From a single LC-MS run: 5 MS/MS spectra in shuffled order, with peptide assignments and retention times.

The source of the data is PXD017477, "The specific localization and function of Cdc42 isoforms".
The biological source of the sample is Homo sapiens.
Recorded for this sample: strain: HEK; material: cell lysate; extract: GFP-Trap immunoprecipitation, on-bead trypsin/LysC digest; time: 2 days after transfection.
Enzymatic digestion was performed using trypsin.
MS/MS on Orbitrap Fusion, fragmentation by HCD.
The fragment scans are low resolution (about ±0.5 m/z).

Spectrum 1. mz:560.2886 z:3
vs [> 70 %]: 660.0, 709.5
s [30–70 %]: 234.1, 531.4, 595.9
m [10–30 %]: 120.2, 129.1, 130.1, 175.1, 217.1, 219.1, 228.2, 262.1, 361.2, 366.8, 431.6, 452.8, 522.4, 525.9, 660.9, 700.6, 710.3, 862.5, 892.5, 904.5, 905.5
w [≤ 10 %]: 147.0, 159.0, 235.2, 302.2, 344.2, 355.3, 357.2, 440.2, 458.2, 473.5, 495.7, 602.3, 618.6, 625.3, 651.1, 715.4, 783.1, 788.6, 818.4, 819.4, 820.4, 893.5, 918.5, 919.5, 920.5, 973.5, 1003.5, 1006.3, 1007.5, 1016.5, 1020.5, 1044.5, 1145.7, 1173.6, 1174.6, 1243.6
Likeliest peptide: NFVKEAEEISSNRR
How sure: 0.99
Other candidates: none
Labelled peaks: imm. F at 120.2 | y1 at 175.1 | a2 at 234.1 | b2 at 262.1 | b3-NH3 at 344.2 | b3 at 361.2 | y6++ at 366.8 | y7++ at 431.6 | y11+++ at 440.2 | y12+++ at 473.5 | y8++ at 495.7 | y9++ at 531.4 | y10++ at 595.9 | y5-NH3 at 602.3 | y11-H2O++ at 651.1 | y11++ at 660.0 | y12-H2O++ at 700.6 | y12++ at 709.5 | y6-NH3 at 715.4 | y13++ at 783.1 | b7 at 818.4 | y8-NH3 at 973.5 | y10-NH3 at 1173.6 | y10-NH3 isotope at 1174.6
Elution time: 24.2 minutes

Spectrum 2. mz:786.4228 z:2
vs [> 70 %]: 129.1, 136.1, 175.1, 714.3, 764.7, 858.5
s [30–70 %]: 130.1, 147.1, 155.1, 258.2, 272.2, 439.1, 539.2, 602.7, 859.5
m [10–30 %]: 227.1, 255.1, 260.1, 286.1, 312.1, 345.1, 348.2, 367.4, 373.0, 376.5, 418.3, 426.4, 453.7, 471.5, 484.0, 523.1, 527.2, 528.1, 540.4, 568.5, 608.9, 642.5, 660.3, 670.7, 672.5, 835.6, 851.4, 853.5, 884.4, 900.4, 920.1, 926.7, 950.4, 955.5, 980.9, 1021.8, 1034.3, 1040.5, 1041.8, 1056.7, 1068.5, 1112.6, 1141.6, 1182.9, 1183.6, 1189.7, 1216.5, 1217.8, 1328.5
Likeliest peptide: LIRSEDGEIVSTPR
How sure: 0.99
Other candidates: none
Labelled peaks: y1 at 175.1 | b2 at 227.1 | y2-NH3 at 255.1 | y2 at 272.2 | y6 at 672.5 | b6 at 714.3 | y8 at 858.5 | y8 isotope at 859.5 | b8 at 900.4 | y9-H2O at 955.5 | b10 at 1112.6 | y11 at 1189.7
Elution time: 24.9 minutes

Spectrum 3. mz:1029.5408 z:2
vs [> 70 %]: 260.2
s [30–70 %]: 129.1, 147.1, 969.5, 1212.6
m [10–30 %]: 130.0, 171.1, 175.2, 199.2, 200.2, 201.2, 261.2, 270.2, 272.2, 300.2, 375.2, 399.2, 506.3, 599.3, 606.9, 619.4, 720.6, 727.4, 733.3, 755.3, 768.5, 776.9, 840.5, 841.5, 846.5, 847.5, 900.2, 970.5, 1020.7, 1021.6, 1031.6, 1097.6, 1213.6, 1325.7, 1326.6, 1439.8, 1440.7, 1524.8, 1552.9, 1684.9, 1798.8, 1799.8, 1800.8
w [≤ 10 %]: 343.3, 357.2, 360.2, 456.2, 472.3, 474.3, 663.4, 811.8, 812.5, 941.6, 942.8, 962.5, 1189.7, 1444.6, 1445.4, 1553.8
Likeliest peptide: IRSNQQLEQDLNIMDIK
How sure: 0.99
Other candidates: none
Labelled peaks: y1-H2O at 129.1 | y1 at 147.1 | y2 at 260.2 | b2 at 270.2 | b3 at 357.2 | y3 at 375.2 | y8-H2O++ at 472.3 | y4 at 506.3 | b5 at 599.3 | b10++ at 606.9 | y5 at 619.4 | b11++ at 663.4 | b12++ at 720.6 | b6 at 727.4 | y6 at 733.3 | b13++ at 776.9 | a7 at 812.5 | b7 at 840.5 | y7 at 846.5 | b15++ at 900.2 | b8 at 969.5 | b8 isotope at 970.5 | parent-H2O++ at 1020.7 | b9 at 1097.6 | b10 at 1212.6 | b10 isotope at 1213.6 | b11 at 1325.7 | b11 isotope at 1326.6 | b12 at 1439.8 | b12 isotope at 1440.7 | a13 at 1524.8 | b13 at 1552.9 | b13 isotope at 1553.8 | b15 at 1798.8 | b15 isotope at 1799.8
Elution time: 59.1 minutes

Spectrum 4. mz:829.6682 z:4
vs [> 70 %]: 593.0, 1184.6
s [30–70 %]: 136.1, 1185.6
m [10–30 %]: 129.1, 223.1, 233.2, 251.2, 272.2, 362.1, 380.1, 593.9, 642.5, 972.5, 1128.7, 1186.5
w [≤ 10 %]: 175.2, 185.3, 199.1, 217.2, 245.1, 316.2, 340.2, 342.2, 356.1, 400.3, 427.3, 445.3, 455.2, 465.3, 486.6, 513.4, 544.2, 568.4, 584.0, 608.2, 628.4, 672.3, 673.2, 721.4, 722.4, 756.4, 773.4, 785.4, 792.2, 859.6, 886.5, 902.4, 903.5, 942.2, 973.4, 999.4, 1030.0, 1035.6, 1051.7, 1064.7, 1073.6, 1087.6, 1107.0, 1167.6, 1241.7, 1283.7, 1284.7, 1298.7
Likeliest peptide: YSEIDIILLKGDVEEDEAVPDSEQDIKPR
How sure: 0.99
Other candidates: none
Labelled peaks: imm. Y at 136.1 | y1 at 175.2 | a2 at 223.1 | b2-H2O at 233.2 | b2 at 251.2 | y2 at 272.2 | b3-H2O at 362.1 | b3 at 380.1 | y3 at 400.3 | y4 at 513.4 | y10++ at 593.0 | b5 at 608.2 | y5 at 628.4 | y11++ at 642.5 | b6 at 721.4 | b6 isotope at 722.4 | y6 at 756.4 | b15++ at 859.6 | y8 at 972.5 | y19++ at 1064.7 | y9 at 1087.6 | y20++ at 1128.7 | y10-NH3 at 1167.6 | y10 at 1184.6 | y10 isotope at 1185.6 | y22++ at 1241.7 | y11 at 1283.7 | y11 isotope at 1284.7
Elution time: 77.9 minutes

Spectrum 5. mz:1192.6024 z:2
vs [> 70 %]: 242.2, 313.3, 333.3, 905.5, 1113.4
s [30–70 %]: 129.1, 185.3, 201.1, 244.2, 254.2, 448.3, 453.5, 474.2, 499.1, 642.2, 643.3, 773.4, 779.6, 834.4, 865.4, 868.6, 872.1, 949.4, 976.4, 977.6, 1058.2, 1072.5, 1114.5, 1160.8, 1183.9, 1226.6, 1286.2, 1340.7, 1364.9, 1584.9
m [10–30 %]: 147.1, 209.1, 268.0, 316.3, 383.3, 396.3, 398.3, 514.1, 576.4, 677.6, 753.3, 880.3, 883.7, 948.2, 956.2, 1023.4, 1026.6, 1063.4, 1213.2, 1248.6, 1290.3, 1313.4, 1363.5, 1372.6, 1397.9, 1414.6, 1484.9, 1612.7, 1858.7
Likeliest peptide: LQATLDMQSGIIHAAEEKDWK
How sure: 0.99
Other candidates: none
Labelled peaks: y1-H2O at 129.1 | y1 at 147.1 | b2 at 242.2 | b3 at 313.3 | y2 at 333.3 | b4-H2O at 396.3 | y3 at 448.3 | y4 at 576.4 | b6 at 642.2 | b7 at 773.4 | y6 at 834.4 | y15++ at 872.1 | y7 at 905.5 | y8 at 976.4 | b19++ at 1026.6 | y19++ at 1072.5 | y9 at 1113.4 | y9 isotope at 1114.5 | parent-H2O++ at 1183.9 | y10 at 1226.6
Elution time: 60.3 minutes